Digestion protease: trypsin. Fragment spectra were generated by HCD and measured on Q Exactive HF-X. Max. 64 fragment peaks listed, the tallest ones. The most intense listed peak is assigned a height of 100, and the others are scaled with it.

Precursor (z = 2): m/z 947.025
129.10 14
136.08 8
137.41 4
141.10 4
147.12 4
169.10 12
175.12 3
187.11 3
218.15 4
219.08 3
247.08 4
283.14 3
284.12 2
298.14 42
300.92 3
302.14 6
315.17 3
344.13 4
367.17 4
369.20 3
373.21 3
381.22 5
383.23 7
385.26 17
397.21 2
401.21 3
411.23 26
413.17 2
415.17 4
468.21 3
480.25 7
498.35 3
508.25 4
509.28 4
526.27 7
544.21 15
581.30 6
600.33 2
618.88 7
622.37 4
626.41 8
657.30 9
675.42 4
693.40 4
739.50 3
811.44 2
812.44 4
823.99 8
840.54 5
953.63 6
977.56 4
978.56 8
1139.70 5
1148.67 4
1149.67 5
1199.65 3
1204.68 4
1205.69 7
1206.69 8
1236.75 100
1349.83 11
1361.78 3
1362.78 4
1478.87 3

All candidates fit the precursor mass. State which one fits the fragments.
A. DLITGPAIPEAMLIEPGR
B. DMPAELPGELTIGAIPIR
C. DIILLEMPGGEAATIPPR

B, DMPAELPGELTIGAIPIR.

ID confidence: almost certain, 99%
Identified fragments: PA-CO internal (141.10), PA internal (169.10), y1 (175.12), a2 (219.08), b2 (247.08), PAE internal (298.14), b3 (344.13), y3 (385.26), ELPG internal (397.21), GELT internal (401.21), PAEL internal (411.23), b4 (415.17), y4 (498.35), b5 (544.21), y12^2 (618.88), y6 (626.41), b6 (657.30), y13^2 (675.42), y16^2 (823.99), y8 (840.54), y9 (953.63), y11 (1139.70), y12 (1236.75), y13 (1349.83), y14 (1478.87)